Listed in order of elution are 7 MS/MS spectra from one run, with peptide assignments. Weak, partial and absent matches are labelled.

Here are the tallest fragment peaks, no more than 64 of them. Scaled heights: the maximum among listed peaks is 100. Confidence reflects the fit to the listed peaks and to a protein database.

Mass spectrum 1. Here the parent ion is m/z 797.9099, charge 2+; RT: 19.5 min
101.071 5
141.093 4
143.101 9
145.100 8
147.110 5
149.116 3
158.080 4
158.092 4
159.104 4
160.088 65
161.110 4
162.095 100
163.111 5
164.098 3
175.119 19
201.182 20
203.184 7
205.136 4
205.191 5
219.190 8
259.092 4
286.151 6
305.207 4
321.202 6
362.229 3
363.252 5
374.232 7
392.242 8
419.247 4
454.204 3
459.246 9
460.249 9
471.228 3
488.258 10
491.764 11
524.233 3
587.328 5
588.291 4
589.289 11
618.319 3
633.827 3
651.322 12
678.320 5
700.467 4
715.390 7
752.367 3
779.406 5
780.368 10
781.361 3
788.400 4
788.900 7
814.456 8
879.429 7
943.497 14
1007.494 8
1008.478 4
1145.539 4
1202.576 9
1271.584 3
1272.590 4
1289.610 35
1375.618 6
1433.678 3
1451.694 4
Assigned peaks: immonium Q = 101.071, y1-NH3 = 158.092, y1 = 175.119, y2-NH3 = 286.151, b1 = 392.242, y4-NH3 = 471.228, y4 = 488.258, y5 = 587.328, b4 = 651.322, y6 = 715.390, b5 = 780.368, precursor-H2O^2+ = 788.400, precursor-NH3^2+ = 788.900, y7 = 814.456, b6 = 879.429, y8 = 943.497, b7 = 1007.494, y11 = 1202.576
Match: (+304.21)-SGSDEVQVGQQR as its M+1 isotope (confidence 99%)
Mods: an iTRAQ 8-plex tag on the N-terminus
Source protein: Complement C3 (C3, P01024)
Organism: Homo sapiens
Measured neutral mass: 1593.805 Da (M+1 peak)

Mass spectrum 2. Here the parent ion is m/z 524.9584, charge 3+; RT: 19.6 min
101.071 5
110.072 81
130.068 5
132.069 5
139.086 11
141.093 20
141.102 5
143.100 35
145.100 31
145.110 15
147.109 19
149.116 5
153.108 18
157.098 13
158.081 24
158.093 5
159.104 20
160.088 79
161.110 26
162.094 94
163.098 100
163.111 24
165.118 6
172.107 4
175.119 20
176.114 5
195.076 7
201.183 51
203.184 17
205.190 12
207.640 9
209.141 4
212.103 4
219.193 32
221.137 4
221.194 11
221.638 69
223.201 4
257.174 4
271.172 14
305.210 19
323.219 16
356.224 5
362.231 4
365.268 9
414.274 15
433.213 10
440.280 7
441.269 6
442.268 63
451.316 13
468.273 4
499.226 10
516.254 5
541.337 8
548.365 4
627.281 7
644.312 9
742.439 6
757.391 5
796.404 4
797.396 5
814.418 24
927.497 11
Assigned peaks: -
Match: unidentified
Measured neutral mass: 1571.853 Da

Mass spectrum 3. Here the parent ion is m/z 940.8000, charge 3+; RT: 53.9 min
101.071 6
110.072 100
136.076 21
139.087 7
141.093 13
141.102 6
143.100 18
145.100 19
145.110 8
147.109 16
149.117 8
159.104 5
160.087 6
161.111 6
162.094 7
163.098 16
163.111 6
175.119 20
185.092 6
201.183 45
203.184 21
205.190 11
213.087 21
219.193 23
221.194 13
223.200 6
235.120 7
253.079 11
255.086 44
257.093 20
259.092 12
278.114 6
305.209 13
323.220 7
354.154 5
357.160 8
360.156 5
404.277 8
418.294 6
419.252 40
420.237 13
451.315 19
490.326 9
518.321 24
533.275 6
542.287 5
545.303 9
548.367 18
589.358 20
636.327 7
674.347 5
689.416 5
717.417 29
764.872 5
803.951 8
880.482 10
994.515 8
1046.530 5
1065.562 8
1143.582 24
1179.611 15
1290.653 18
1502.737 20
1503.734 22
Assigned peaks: immonium Q = 101.071, immonium H = 110.072, immonium Y = 136.076, y1 = 175.119, internal PD-CO = 185.092, internal PD = 213.087, internal HP = 235.120, internal YN = 278.114, internal PMQ = 357.160, internal PDF = 360.156, b1 = 419.252, a2 = 490.326, b2 = 518.321, y4 = 545.303, b3 = 589.358, y5 = 674.347, b4 = 717.417, b11^2+ = 764.872, b5 = 880.482, b6 = 994.515, y8 = 1046.530, b7 = 1065.562, y9 = 1143.582, b8 = 1179.611, y10 = 1290.653, y12 = 1502.737, y12 M+1 = 1503.734
Match: (+304.21)-NVAQYNANHPDFPMQIEQLER as its M+2 isotope (confidence 99%)
Mods: an iTRAQ 8-plex tag on the N-terminus
Source protein: Cytoplasmic dynein 1 heavy chain 1 (DYNC1H1, Q14204)
Organism: Homo sapiens
Measured neutral mass: 2819.378 Da (M+2 peak)

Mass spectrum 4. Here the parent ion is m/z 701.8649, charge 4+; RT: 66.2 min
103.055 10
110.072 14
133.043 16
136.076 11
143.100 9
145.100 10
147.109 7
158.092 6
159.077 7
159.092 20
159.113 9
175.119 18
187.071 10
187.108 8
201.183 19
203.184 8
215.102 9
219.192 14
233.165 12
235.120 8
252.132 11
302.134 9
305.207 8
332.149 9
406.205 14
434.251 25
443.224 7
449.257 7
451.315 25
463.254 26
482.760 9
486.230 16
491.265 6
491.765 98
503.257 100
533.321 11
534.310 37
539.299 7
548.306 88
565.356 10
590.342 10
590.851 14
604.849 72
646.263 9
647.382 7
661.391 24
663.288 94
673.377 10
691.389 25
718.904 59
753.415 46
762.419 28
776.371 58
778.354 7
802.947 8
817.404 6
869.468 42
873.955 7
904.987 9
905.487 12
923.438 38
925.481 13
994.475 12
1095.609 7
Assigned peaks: immonium H = 110.072, immonium C(cam) = 133.043, y1-NH3 = 158.092, internal GT = 159.077, internal SV-CO = 159.113, y1 = 175.119, internal DA = 187.071, internal SV = 187.108, internal VD = 215.102, internal PH = 235.120, y5^2+ = 252.132, internal DSV = 302.134, y6^2+ = 332.149, y4 = 406.205, b1 = 434.251, b6^2+ = 463.254, b7-H2O^2+ = 482.760, y5-NH3 = 486.230, b7^2+ = 491.765, y5 = 503.257, b2 = 533.321, b8-H2O^2+ = 539.299, b8^2+ = 548.306, b3 = 590.342, b9^2+ = 604.849, y6-NH3 = 646.263, b10^2+ = 661.391, y6 = 663.288, b4-H2O = 673.377, b4 = 691.389, b11^2+ = 718.904, b12-H2O^2+ = 753.415, b12^2+ = 762.419, y7 = 776.371, b13-H2O^2+ = 802.947, b14^2+ = 869.468, b15^2+ = 904.987, b15^2+ M+1 = 905.487, y8 = 923.438, y9 = 994.475, b8 = 1095.609
Match: (+304.21)-EVGTPHGIILDSVDAAFIC(+57.02)PGSSR as its M+2 isotope (confidence 99%)
Mods: an iTRAQ 8-plex tag on the N-terminus and carbamidomethylation on C19
Source protein: Hemopexin (HPX, P02790)
Organism: Homo sapiens
Measured neutral mass: 2803.430 Da (M+2 peak)

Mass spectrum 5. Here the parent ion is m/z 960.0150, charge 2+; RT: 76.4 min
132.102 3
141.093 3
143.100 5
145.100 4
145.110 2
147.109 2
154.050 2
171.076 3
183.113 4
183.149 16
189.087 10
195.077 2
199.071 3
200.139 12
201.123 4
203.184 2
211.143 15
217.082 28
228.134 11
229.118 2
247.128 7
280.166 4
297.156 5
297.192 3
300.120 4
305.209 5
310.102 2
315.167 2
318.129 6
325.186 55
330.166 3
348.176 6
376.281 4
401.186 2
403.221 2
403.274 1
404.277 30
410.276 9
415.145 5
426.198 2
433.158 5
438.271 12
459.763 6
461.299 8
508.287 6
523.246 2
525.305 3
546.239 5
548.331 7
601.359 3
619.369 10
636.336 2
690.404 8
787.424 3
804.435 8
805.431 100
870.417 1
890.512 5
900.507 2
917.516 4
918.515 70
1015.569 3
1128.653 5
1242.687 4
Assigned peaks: y1 = 132.102, internal IS-H2O = 183.113, internal IP-CO = 183.149, internal SE-CO = 189.087, internal SE-H2O = 199.071, internal IN-CO = 200.139, internal IS = 201.123, internal IP = 211.143, internal SE = 217.082, internal IN = 228.134, y2-H2O = 229.118, y2 = 247.128, internal NIS-H2O = 297.156, tag ion = 305.209, internal NIS = 315.167, internal SET = 318.129, internal PIN = 325.186, y3-H2O = 330.166, y3 = 348.176, a1 = 376.281, b1 = 404.277, internal SETD = 433.158, internal IPIN = 438.271, b2 = 461.299, y5-H2O = 546.239, b3 = 548.331, b4-H2O = 601.359, b4 = 619.369, b5 = 690.404, b6-H2O = 787.424, b6 = 805.431, b7-H2O = 900.507, b7 = 918.515, b8 = 1015.569, b9 = 1128.653, b10 = 1242.687
Match: (+304.21)-VGSAADIPINISETDL (confidence 99%)
Mods: an iTRAQ 8-plex tag on the N-terminus
Precursor error: -2.5 ppm
Source protein: Filamin-A (FLNA, P21333)
Organism: Homo sapiens
Measured neutral mass: 1918.015 Da

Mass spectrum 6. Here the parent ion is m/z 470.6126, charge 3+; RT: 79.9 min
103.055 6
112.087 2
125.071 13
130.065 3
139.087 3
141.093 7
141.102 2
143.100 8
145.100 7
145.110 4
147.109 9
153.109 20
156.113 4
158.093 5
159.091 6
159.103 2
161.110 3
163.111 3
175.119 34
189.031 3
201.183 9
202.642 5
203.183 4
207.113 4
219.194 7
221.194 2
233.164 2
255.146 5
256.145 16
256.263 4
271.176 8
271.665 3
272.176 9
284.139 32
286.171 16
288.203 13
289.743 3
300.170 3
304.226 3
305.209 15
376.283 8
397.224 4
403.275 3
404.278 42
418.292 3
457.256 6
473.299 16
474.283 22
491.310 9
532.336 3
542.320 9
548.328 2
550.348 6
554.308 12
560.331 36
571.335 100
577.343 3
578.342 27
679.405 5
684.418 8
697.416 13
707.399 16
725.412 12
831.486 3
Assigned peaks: immonium R-NH3 = 112.087, y1-NH3 = 158.093, immonium W = 159.091, y1 = 175.119, internal PW-CO = 256.145, y2-NH3 = 271.176, internal WI-CO = 272.176, internal PW = 284.139, y4^2+ = 286.171, y2 = 288.203, internal WI = 300.170, tag ion = 305.209, a1 = 376.283, internal LPW = 397.224, b1 = 404.278, y3-NH3 = 457.256, b2-H2O = 473.299, y3 = 474.283, b2 = 491.310, a3 = 550.348, y4-NH3 = 554.308, b3-H2O = 560.331, y4 = 571.335, b3 = 578.342, y5 = 684.418, a4 = 697.416, b4-H2O = 707.399, b4 = 725.412, y6 = 831.486
Match: (+304.21)-VSSFLPWIR as its M+1 isotope (confidence 99%)
Mods: an iTRAQ 8-plex tag on the N-terminus
Source protein: Cathepsin G (CTSG, P08311)
Organism: Homo sapiens
Measured neutral mass: 1408.816 Da (M+1 peak)

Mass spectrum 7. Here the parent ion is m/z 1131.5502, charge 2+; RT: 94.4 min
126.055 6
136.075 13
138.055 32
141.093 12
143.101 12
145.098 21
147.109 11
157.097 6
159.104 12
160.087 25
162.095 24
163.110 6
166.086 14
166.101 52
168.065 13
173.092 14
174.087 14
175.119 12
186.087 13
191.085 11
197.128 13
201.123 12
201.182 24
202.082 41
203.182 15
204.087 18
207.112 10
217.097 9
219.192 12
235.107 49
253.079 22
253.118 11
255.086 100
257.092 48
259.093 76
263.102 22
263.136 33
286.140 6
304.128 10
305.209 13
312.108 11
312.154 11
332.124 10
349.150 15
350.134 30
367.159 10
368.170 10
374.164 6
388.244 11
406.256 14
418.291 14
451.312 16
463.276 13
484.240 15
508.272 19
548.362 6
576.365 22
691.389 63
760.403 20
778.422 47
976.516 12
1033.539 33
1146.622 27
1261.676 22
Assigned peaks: y1 = 166.086, y2-H2O = 235.107, y2 = 253.118, internal GLD = 286.140, tag ion = 305.209, y3-H2O = 349.150, y3-NH3 = 350.134, y3 = 367.159, internal TANS = 374.164, b1 = 406.256, b2 = 463.276, internal PTGID = 484.240, a3 = 548.362, b3 = 576.365, b4 = 691.389, b5-H2O = 760.403, b5 = 778.422, b7 = 976.516, b8 = 1033.539, b9 = 1146.622, b10 = 1261.676
Match: (+304.21)-TGLDSPTGIDFSDITANSF (confidence 99%)
Mods: an iTRAQ 8-plex tag on the N-terminus
Precursor error: -6.5 ppm
Source protein: Fibronectin (FN1, P02751)
Organism: Homo sapiens
Measured neutral mass: 2261.086 Da

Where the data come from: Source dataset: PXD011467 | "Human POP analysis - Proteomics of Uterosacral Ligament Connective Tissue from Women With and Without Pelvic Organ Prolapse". Sample species: Homo sapiens. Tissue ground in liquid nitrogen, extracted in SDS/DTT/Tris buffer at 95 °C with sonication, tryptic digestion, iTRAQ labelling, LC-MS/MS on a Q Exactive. Protease: trypsin. Which instrument? Q Exactive.